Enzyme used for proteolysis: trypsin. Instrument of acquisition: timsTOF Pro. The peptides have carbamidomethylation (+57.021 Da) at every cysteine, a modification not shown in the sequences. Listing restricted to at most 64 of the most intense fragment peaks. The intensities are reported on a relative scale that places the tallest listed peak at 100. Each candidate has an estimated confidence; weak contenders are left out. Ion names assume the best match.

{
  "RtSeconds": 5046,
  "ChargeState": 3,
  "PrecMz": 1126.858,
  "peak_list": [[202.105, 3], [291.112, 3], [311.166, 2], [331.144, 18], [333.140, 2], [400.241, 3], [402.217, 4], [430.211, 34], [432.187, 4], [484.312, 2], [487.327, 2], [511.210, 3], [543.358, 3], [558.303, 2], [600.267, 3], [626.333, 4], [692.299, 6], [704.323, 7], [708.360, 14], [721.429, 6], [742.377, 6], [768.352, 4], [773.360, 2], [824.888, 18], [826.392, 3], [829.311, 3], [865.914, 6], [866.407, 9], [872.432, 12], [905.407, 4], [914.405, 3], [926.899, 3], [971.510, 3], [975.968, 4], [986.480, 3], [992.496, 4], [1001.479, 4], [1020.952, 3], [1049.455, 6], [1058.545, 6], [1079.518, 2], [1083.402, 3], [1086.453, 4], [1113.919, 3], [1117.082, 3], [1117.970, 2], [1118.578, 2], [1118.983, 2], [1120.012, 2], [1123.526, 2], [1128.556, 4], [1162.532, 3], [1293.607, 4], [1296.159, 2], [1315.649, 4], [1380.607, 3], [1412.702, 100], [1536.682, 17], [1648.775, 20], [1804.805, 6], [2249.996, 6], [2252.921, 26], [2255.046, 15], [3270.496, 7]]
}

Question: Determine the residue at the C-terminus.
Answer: Lysine, written K.

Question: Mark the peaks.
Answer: 331.144 b3+, 402.217 a4+, 430.211 b4+, 487.327 y5+, 626.333 b6+, 721.429 y7+, 742.377 y15++, 773.360 b7+, 865.914 y17++, 872.432 b8+, 971.510 y9+, 986.480 y20++, 1001.479 b9+, 1058.545 y10+, 1315.649 y13+, 1412.702 y14+, 1648.775 b15+, 2249.996 b21+

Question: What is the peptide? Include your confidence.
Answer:
- CGLVPVM[Oxidation]VEQYDAGLCSAPGEASSYYAVAVAK, 99%

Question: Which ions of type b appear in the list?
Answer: b3, b4, b6, b7, b8, b9, b15 and b21.

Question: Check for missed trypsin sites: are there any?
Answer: Count: 0.